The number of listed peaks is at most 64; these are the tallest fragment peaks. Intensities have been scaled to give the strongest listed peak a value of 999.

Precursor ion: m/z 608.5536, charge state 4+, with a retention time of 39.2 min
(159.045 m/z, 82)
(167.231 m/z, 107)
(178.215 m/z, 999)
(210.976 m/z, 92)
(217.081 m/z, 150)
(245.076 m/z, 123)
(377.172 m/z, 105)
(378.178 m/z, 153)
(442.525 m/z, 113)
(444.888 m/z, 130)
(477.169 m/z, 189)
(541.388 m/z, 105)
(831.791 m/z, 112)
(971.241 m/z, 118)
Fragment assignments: nothing assigned
Match: not identified
Measured neutral mass: 2430.185 Da

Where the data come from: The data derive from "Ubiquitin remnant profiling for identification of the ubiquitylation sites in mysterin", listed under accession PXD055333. Organism: Homo sapiens. The sample: strain: HEK293T; material: cells; genotype: mysterin wild type overexpression; extract: K-ε-GG ubiquitin remnant peptide enrichment. Protein cleavage by trypsin. Acquired on Orbitrap Fusion Lumos with HCD.